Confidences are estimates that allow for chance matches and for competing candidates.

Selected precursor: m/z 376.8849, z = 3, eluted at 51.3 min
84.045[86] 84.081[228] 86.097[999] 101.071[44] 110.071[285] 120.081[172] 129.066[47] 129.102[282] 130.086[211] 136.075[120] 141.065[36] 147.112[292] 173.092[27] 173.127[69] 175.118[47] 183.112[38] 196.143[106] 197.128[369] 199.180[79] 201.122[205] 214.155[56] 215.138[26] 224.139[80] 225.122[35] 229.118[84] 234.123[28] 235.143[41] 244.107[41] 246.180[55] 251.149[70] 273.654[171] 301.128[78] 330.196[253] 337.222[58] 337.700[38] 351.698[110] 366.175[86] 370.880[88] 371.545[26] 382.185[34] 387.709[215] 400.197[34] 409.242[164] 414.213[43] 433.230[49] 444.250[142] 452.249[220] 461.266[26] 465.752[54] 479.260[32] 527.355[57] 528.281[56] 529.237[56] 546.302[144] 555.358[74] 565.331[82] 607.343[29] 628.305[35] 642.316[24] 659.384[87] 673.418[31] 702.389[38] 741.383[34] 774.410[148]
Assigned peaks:
147.112: y1 +K
246.180: y2 +V
409.242: y3 +Y
546.302: y4 +H
273.654: y4(2+)
659.384: y5 +L
330.196: y5(2+)
774.410: y6 +D
387.709: y6(2+)
444.250: y7(2+) +L
129.102: y1-H2O
130.086: y1-NH3
224.139: b2-H2O
225.122: b2-NH3
337.222: b3-H2O
452.249: b4-H2O
565.331: b5-H2O
702.389: b6-H2O
351.698: b6-H2O(2+)
433.230: b7-H2O(2+)
101.071: a1
214.155: a2
370.880: precursor-H2O(3+)
201.122: int(LD-CO)
229.118: int(LD)
251.149: int(LH)
301.128: int(HY)
366.175: int(DLH)
400.197: int(HYV)
414.213: int(LHY)
479.260: int(LDLH)
529.237: int(DLHY)
84.045: imm(Q-NH3)
84.081: imm(K-NH3)
86.097: imm(L/I)
110.071: imm(H)
136.075: imm(Y)
Interpretation: QLLDLHYVK
How sure: 0.99
Alternative assignments: none
Mods: none | Formula: C53H85N13O14 | Calculated mass: 1127.6339 Da | Precursor error: -0.9 ppm | Intensity explained: 77% | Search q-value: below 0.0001 | Stretches of unproven order: Q1-L2

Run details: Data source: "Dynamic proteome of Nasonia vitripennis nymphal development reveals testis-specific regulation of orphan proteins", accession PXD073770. Material from Nasonia vitripennis was analysed. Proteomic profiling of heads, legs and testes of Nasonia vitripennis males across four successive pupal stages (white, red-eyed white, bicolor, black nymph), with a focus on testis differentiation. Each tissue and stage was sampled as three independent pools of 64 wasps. Cleavage enzyme: trypsin. Instrument for these spectra: Q Exactive HF.